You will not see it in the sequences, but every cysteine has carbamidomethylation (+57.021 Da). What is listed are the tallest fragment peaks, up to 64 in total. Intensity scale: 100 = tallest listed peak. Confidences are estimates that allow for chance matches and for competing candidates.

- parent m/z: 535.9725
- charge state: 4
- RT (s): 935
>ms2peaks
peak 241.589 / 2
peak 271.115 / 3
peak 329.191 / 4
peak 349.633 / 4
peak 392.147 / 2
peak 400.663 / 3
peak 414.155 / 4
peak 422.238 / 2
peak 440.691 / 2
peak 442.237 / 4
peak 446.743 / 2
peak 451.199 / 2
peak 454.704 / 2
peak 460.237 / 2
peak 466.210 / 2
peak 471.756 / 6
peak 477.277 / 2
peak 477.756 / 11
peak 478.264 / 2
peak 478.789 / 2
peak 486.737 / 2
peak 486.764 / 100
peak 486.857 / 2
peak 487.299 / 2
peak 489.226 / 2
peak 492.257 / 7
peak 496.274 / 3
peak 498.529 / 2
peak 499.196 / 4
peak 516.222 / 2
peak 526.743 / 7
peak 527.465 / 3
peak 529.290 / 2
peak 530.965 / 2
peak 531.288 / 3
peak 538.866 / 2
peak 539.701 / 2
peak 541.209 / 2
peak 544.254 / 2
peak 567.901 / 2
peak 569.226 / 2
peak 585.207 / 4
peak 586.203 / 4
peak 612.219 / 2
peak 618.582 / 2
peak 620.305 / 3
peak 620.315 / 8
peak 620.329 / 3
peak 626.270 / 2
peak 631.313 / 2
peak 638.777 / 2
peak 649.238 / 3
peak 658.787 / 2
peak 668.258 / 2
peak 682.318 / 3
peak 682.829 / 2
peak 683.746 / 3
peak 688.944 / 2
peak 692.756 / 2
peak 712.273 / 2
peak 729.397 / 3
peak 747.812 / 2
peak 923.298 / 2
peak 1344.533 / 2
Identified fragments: 329.191 = y3 +PGR, 492.257 = y4 +Y, 620.315 = y5 +Q, 486.737 = y9(2+), 569.226 = b4, 349.633 = b5(2+) +E, 414.155 = b6(2+) +E, 585.207 = b8(2+) +VY(ph), 649.238 = b10(2+) +AG, 692.756 = b11(2+) +S, 612.219 = b9-NH3(2+), 683.746 = b11-H2O(2+)
Rank 1: RDCHEEVY(ph)AGSHQYPGR
Confidence: very high
Modifications: phosphorylation on Y8
Formula: C86H126N29O32PS
Precursor error: +1.3 ppm
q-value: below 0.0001
Source protein: Golgi resident protein GCP60 (ACBD3, Q9H3P7)
Protein positions: 485-501
Observed mass: 2139.861 Da
Residues the ladder does not order: R1-H4, V7-Y8, A9-G10, P15-R17

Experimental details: Sampled organism(s): Homo sapiens. Conditions of this sample: strain: HEK293T; material: cell lysate; extract: TiO2 phosphopeptide enrichment. Cleaved with trypsin.